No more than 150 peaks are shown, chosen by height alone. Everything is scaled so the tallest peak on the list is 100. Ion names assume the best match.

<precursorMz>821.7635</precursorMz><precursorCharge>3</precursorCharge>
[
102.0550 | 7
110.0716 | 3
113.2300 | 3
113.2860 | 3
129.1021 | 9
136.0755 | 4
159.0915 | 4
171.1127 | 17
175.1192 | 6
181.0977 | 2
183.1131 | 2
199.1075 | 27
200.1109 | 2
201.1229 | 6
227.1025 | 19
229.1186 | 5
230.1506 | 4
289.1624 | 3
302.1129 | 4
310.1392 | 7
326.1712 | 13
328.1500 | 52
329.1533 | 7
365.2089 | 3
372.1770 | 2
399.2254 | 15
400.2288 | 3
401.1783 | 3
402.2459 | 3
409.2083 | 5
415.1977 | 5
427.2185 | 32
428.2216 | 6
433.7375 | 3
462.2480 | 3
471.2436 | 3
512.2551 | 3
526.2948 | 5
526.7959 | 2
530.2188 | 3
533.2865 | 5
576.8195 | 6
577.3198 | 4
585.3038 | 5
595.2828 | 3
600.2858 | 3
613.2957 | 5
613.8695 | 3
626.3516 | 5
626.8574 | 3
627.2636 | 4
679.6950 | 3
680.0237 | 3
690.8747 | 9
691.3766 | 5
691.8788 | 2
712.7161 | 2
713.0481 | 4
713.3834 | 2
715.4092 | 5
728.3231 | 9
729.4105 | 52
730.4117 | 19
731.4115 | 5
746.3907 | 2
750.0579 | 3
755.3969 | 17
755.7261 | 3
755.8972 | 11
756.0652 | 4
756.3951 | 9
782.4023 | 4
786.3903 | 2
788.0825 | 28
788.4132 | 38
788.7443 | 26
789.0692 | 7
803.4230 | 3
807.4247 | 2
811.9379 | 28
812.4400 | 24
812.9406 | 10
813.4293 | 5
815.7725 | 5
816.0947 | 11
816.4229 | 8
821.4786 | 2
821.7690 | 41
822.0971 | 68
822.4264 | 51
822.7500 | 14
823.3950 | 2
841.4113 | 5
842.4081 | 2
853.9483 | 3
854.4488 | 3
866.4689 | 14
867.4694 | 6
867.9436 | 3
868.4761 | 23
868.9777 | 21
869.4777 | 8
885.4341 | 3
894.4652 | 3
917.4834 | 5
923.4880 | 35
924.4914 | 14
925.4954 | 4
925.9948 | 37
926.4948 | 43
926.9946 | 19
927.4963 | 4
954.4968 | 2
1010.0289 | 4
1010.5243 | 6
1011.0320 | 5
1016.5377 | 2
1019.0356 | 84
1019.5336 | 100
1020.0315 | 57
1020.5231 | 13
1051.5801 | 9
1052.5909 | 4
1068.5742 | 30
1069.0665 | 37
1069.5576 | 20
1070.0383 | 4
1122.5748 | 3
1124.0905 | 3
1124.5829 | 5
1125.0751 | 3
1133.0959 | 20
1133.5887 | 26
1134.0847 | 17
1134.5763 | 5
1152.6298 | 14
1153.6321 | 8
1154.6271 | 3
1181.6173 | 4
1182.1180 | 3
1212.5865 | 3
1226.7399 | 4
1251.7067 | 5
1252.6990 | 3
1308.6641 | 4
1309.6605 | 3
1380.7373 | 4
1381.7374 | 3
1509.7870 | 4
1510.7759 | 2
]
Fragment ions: 102.0550 = immonium E | 110.0716 = immonium H | 159.0915 = immonium W | 171.1127 = a2 | 175.1192 = y1 | 181.0977 = b2-18 | 183.1131 = internal VT-18 | 199.1075 = b2 | 200.1109 = b2 iso1 | 201.1229 = internal VT | 227.1025 = internal PE | 229.1186 = internal EV | 230.1506 = internal TK | 289.1624 = y2 | 302.1129 = internal WD | 310.1392 = b3-18 | 326.1712 = internal PEV | 328.1500 = b3 | 329.1533 = b3 iso1 | 365.2089 = y6(2+) | 372.1770 = internal LEE | 399.2254 = a4 | 400.2288 = a4 iso1 | 402.2459 = y3 | 409.2083 = b4-18 | 415.1977 = internal EVW | 427.2185 = b4 | 428.2216 = b4 iso1 | 433.7375 = y7(2+) | 462.2480 = y8(2+) | 471.2436 = internal DILE | 526.2948 = y9(2+) | 526.7959 = y9(2+) iso1 | 533.2865 = y4 | 576.8195 = y10(2+) | 577.3198 = y10(2+) iso1 | 585.3038 = a5 | 595.2828 = b5-18 | 613.2957 = b5 | 626.3516 = y11(2+) | 626.8574 = y11(2+) iso1 | 690.8747 = y12(2+) | 691.3766 = y12(2+) iso1 | 691.8788 = y12(2+) iso2 | 712.7161 = y18(3+) | 713.0481 = y18(3+) iso1 | 713.3834 = y18(3+) iso2 | 728.3231 = b6 | 729.4105 = y6 | 730.4117 = y6 iso1 | 731.4115 = y6 iso2 | 746.3907 = y13-18(2+) | 755.3969 = y13(2+) | 755.7261 = y19(3+) | 755.8972 = y13(2+) iso1 | 756.0652 = y19(3+) iso1 | 756.3951 = y19(3+) iso2 | 788.0825 = y20(3+) | 788.4132 = y20(3+) iso1 | 788.7443 = y20(3+) iso2 | 803.4230 = y14-17(2+) | 811.9379 = y14(2+) | 812.4400 = y14(2+) iso1 | 812.9406 = y14(2+) iso2 | 816.0947 = parent-17(3+) | 816.4229 = parent-17(3+) iso1 | 823.3950 = b7-18 | 841.4113 = b7 | 842.4081 = b7 iso1 | 866.4689 = y7 | 867.4694 = y7 iso1 | 867.9436 = b15(2+) | 868.4761 = y15(2+) | 868.9777 = y15(2+) iso1 | 869.4777 = y15(2+) iso2 | 917.4834 = y16-17(2+) | 923.4880 = y8 | 924.4914 = y8 iso1 | 925.4954 = y8 iso2 | 925.9948 = y16(2+) | 926.4948 = a8 | 927.4963 = a8 iso1 | 954.4968 = b8 | 1010.0289 = y17-18(2+) | 1010.5243 = y17-17(2+) | 1011.0320 = y17-17(2+) iso1 | 1019.0356 = y17(2+) | 1019.5336 = y17(2+) iso1 | 1020.0315 = y17(2+) iso2 | 1051.5801 = y9 | 1052.5909 = y9 iso1 | 1068.5742 = y18(2+) | 1069.0665 = y18(2+) iso1 | 1124.0905 = y19-18(2+) | 1124.5829 = y19-17(2+) | 1125.0751 = y19-17(2+) iso1 | 1133.0959 = y19(2+) | 1133.5887 = y19(2+) iso1 | 1134.0847 = y19(2+) iso2 | 1152.6298 = y10 | 1153.6321 = y10 iso1 | 1154.6271 = y10 iso2 | 1181.6173 = y20(2+) | 1182.1180 = y20(2+) iso1 | 1212.5865 = b10 | 1251.7067 = y11 | 1380.7373 = y12 | 1381.7374 = y12 iso1 | 1509.7870 = y13
Sequence: TPEVWDILEEVTKGHPVMLNR (prob. 0.99)
Modifications: none
Theoretical neutral mass: 2462.2628 Da
Cleavages seen: 19 of 20
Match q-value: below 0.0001
Protein match: DNA-directed RNA polymerase subunit beta' (rpoC, B2UQY1)

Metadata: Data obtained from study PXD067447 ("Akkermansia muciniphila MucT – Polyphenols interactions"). The analysed material came from Akkermansia muciniphila ATCC BAA-835. The sample: strain: MucT (ATCC BAA-835); material: cells; medium: basal medium; treatment: vehicle control; time: 12 h. Proteins were digested with trypsin. How were the spectra acquired? On Orbitrap Exploris 480, using HCD.